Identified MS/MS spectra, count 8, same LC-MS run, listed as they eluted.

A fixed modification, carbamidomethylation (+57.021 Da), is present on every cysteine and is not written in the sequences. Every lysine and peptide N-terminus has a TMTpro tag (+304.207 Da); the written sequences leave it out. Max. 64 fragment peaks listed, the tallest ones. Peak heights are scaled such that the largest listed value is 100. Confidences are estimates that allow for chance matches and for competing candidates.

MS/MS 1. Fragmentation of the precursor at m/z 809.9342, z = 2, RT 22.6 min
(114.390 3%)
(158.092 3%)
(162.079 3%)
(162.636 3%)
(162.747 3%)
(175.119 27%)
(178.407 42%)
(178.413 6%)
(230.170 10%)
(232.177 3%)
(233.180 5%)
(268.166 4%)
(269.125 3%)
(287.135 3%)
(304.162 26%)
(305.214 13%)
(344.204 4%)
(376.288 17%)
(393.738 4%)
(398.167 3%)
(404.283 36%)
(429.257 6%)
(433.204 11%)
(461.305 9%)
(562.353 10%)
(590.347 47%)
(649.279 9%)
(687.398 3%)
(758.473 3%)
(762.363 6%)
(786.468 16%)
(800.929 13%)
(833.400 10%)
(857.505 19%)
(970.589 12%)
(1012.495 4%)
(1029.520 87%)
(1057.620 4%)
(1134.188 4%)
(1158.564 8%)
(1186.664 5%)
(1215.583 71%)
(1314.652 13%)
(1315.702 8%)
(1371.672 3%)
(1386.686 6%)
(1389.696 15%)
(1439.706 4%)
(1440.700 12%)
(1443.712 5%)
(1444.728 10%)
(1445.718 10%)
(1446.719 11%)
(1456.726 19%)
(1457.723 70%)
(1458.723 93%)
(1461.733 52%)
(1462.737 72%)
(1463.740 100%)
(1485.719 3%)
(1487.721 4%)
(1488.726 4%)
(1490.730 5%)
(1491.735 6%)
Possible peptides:
1. VGEPVALSEEER 0.99
Taxon: Homo sapiens; Neutral mass: 1617.854 Da
Fragment assignments: y1+ (175.119) | y2+ (304.162) | y3+ (433.204) | y5+ (649.279) | y6+ (762.363) | y7+ (833.400) | y9+ (1029.520) | y10+ (1158.564) | y11+ (1215.583) | b1+ (404.283) | b2+ (461.305) | b3+ (590.347) | b4+ (687.398) | b5+ (786.468) | b6+ (857.505) | b7+ (970.589) | b8+ (1057.620) | b9+ (1186.664) | b10+ (1315.702) | y1-NH3+ (158.092) | y2-NH3+ (287.135) | y9-NH3+ (1012.495) | a1+ (376.288) | a3+ (562.353) | a5+ (758.473) | prec-H2O++ (800.929) | int(PVA) (268.166) | intact tag (305.214)

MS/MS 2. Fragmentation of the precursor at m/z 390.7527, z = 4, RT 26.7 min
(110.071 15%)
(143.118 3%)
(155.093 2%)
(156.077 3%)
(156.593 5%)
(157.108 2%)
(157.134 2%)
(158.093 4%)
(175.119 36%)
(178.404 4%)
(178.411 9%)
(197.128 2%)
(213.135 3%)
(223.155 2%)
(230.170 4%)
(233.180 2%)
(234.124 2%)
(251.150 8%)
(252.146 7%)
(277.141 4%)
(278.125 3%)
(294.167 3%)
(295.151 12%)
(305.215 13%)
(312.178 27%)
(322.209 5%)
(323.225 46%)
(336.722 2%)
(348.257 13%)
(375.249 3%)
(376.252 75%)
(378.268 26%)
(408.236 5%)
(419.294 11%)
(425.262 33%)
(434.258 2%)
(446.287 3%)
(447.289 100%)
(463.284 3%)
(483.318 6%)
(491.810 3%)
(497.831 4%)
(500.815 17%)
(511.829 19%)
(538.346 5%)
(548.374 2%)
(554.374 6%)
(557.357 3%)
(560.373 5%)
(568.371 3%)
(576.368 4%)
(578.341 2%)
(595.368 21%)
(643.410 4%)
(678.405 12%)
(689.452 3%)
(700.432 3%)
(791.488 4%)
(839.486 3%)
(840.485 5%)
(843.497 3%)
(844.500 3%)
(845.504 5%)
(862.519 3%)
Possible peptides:
1. GKEVIIHR 0.95
Taxon: Homo sapiens; Neutral mass: 1558.982 Da
Fragment assignments: y1+ (175.119) | y2+ (312.178) | y2++ (156.593) | y3+ (425.262) | y3++ (213.135) | y4+ (538.346) | b4++ (511.829) | b5++ (568.371) | y1-H2O+ (157.108) | y1-NH3+ (158.093) | y2-H2O+ (294.167) | y2-NH3+ (295.151) | y3-NH3+ (408.236) | Imm-H (110.071) | intact tag (305.215)

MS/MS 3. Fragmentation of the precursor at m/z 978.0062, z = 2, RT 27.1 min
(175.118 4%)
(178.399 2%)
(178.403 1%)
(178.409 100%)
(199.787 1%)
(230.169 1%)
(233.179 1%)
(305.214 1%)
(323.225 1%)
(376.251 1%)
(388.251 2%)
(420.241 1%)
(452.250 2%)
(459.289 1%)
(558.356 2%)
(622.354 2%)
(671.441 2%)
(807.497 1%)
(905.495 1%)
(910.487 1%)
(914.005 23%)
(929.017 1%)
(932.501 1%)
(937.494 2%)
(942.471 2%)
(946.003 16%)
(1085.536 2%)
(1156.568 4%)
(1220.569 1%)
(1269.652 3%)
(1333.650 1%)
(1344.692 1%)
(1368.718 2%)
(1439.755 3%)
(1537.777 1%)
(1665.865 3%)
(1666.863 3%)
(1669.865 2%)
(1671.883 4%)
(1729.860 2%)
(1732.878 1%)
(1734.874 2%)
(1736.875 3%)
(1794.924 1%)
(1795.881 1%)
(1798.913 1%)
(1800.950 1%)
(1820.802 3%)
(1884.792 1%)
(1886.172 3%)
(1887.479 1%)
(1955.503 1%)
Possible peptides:
1. M[Oxidation]AVLANGVM[Oxidation]NSLQDR 0.90
Taxon: Homo sapiens; Neutral mass: 1953.998 Da
Fragment assignments: y1+ (175.118) | y11+ (1220.569) | y12+ (1333.650) | b1+ (452.250) | b3+ (622.354) | b13+ (1665.865) | y10-CH4SO+ (1085.536) | y11-CH4SO+ (1156.568) | y12-CH4SO+ (1269.652) | y13-CH4SO+ (1368.718) | y14-CH4SO+ (1439.755) | b2-CH4SO+ (459.289) | b3-CH4SO+ (558.356) | b4-CH4SO+ (671.441) | prec-CH4SO++ (946.003) | intact tag (305.214) | b13+ iso1 (1666.863)

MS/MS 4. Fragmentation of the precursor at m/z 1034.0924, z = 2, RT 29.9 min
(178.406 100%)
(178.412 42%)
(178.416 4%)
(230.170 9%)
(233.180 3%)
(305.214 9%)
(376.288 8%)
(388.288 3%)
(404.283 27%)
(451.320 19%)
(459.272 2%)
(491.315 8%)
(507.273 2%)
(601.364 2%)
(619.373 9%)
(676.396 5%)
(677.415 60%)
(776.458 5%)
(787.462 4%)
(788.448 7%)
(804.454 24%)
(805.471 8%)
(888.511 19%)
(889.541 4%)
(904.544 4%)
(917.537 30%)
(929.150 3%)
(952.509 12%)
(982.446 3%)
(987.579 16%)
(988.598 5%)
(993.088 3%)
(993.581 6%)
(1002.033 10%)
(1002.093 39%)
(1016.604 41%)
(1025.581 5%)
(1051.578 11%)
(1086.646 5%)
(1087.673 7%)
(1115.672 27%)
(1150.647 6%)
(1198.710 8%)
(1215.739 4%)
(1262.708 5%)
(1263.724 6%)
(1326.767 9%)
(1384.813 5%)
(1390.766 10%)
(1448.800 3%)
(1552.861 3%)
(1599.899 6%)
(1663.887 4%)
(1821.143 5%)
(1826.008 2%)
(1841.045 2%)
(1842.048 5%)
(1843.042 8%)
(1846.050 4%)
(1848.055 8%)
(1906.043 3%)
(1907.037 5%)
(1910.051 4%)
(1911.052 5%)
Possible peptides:
1. VSQGQLVVM[Oxidation]QPEK 0.99
Taxon: Homo sapiens; Neutral mass: 2066.170 Da
Fragment assignments: y1+ (451.320) | y3+ (677.415) | y4+ (805.471) | y5+ (952.509) | y6+ (1051.578) | y7+ (1150.647) | y8+ (1263.724) | y10+ (1448.800) | y12+ (1663.887) | b1+ (404.283) | b2+ (491.315) | b3+ (619.373) | b4+ (676.396) | b5+ (804.454) | b6+ (917.537) | b7+ (1016.604) | b8+ (1115.672) | b9+ (1262.708) | b10+ (1390.766) | y4-H2O+ (787.462) | y4-NH3+ (788.448) | y5-CH4SO+ (888.511) | y6-CH4SO+ (987.579) | y7-CH4SO+ (1086.646) | y10-CH4SO+ (1384.813) | y12-CH4SO+ (1599.899) | b3-H2O+ (601.364) | b9-CH4SO+ (1198.710) | b10-CH4SO+ (1326.767) | b12-CH4SO+ (1552.861) | a1+ (376.288) | a5+ (776.458) | a6+ (889.541) | a8+ (1087.673) | prec-CH4SO++ (1002.093) | prec-NH3++ (1025.581) | intact tag (305.214)

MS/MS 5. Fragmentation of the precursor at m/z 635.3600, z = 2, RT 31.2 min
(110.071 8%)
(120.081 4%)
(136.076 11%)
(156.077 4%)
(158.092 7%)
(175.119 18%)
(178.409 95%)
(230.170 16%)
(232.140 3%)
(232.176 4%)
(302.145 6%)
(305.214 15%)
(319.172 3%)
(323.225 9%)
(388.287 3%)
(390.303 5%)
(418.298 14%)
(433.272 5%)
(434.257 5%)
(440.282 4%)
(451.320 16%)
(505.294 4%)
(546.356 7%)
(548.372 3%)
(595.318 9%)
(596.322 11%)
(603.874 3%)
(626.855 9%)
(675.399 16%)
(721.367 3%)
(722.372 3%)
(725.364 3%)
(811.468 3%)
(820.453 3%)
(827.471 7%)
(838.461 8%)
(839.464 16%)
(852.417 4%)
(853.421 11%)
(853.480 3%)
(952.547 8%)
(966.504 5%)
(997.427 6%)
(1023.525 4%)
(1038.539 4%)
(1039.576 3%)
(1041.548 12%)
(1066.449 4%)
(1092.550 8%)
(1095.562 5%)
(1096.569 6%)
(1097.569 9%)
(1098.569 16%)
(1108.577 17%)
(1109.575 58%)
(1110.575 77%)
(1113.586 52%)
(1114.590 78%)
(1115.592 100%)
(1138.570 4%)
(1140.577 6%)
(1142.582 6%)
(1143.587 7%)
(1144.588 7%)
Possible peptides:
1. LQEYLSGR 0.90
Taxon: Homo sapiens; Neutral mass: 1268.705 Da
Fragment assignments: y1+ (175.119) | y2+ (232.140) | y3+ (319.172) | y5+ (595.318) | y7+ (852.417) | b1+ (418.298) | b2+ (546.356) | b3+ (675.399) | b4+ (838.461) | y1-NH3+ (158.092) | y3-NH3+ (302.145) | b4-H2O+ (820.453) | a1+ (390.303) | Imm-Y (136.076) | intact tag (305.214)

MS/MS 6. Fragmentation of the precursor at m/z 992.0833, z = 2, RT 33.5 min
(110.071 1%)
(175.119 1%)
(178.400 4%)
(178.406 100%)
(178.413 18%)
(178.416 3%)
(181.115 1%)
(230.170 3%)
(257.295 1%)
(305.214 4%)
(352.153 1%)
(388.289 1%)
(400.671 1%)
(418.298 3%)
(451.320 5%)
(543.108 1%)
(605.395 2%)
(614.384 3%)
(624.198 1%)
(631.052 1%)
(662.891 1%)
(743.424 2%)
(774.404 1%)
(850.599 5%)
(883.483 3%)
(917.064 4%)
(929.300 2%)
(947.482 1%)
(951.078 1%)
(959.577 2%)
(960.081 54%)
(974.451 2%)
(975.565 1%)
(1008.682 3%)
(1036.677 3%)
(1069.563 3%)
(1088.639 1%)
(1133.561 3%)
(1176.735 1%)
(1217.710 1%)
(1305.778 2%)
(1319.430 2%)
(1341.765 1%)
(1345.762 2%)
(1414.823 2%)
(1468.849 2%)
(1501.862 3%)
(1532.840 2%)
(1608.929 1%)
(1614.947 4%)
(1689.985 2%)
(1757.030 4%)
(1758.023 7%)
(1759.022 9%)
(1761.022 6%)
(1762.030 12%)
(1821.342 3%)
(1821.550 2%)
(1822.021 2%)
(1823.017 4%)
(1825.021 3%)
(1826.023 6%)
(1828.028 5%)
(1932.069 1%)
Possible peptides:
1. LKWGM[Oxidation]EYK 0.90
Taxon: Homo sapiens; Neutral mass: 1982.152 Da
Fragment assignments: y1+ (451.320) | y2+ (614.384) | y3+ (743.424) | y5+ (947.482) | y6+ (1133.561) | b1+ (418.298) | b2+ (850.599) | b3+ (1036.677) | b7+ (1532.840) | y5-CH4SO+ (883.483) | y6-CH4SO+ (1069.563) | y7-CH4SO+ (1501.862) | b5-CH4SO+ (1176.735) | b6-CH4SO+ (1305.778) | b7-CH4SO+ (1468.849) | a3+ (1008.682) | prec-CH4SO++ (960.081) | intact tag (305.214)

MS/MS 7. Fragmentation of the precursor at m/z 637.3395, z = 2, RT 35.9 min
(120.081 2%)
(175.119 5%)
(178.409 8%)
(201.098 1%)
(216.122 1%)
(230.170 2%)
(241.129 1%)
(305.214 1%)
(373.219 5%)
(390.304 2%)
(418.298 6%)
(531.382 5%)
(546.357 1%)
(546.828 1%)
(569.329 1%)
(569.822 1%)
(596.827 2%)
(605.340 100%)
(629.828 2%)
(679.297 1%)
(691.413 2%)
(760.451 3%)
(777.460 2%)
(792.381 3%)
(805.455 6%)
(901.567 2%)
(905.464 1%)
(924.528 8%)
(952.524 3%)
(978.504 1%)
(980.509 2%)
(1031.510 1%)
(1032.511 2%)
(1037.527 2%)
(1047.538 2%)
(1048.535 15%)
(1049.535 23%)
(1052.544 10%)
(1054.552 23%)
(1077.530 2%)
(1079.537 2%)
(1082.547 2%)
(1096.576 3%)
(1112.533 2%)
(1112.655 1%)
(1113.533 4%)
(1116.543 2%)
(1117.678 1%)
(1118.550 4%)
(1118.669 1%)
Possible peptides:
1. LLCNFM[Oxidation]R 0.90
Taxon: Homo sapiens; Neutral mass: 1272.664 Da
Fragment assignments: y1+ (175.119) | b1+ (418.298) | b2+ (531.382) | b3+ (691.413) | b4+ (805.455) | b5+ (952.524) | y5-CH4SO+ (679.297) | y6-CH4SO+ (792.381) | a1+ (390.304) | a4+ (777.460) | a5+ (924.528) | prec-CH4SO++ (605.340) | Imm-F (120.081) | intact tag (305.214)

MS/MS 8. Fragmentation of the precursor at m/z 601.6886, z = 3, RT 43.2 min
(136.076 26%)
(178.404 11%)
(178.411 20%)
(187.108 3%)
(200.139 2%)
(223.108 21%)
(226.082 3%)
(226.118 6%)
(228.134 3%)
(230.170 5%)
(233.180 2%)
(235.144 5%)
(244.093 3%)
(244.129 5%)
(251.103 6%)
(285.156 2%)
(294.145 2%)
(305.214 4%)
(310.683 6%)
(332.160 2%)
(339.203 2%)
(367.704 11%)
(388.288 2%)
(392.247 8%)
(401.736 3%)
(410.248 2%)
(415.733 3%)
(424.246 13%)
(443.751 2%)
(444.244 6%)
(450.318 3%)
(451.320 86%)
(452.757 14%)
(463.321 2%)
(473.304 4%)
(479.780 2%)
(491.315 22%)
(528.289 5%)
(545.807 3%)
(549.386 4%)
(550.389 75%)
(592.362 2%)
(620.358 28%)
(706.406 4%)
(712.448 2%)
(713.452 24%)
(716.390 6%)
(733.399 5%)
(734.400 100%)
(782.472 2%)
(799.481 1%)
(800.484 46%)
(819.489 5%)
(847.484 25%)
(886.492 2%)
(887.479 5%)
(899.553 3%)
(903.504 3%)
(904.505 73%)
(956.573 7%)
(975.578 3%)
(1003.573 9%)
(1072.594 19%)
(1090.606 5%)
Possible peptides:
1. SVENLGVSYVK 0.99
Taxon: Homo sapiens; Neutral mass: 1802.044 Da
Fragment assignments: y1+ (451.320) | y2+ (550.389) | y3+ (713.452) | y4+ (800.484) | y5+ (899.553) | y6+ (956.573) | y10++ (706.406) | b1+ (392.247) | b2+ (491.315) | b3+ (620.358) | b4+ (734.400) | b5+ (847.484) | b6+ (904.505) | b7+ (1003.573) | b8+ (1090.606) | y4-H2O+ (782.472) | b2-H2O+ (473.304) | b4-H2O+ (716.390) | b6-H2O+ (886.492) | b6-NH3+ (887.479) | b8-H2O+ (1072.594) | a2+ (463.321) | a5+ (819.489) | a7+ (975.578) | int(VS) (187.108) | int(NL-CO) (200.139) | int(SY-CO) (223.108) | int(EN-H2O) (226.082) | int(GVS-H2O) (226.118) | int(NL) (228.134) | int(EN) (244.093) | int(GVS) (244.129) | int(SY) (251.103) | int(NLG) (285.156) | Imm-Y (136.076) | intact tag (305.214)

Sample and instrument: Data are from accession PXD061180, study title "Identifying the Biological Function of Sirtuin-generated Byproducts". Source species: Homo sapiens. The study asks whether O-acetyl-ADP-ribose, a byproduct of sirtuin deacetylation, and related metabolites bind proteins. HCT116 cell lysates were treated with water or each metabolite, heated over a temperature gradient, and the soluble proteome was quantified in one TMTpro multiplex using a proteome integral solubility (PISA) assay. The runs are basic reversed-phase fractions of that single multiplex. The sample: strain: HCT116; material: cell lysate; extract: soluble fraction after 48-58 °C heat gradient; multiplexed treatments: water control, O-acetyl-ADP-ribose, ADP-ribose, nicotinamide, NAD, AMP (1 mM each). Digestion: trypsin. The mass spectrometer used was Orbitrap Fusion Lumos, with HCD as the fragmentation method.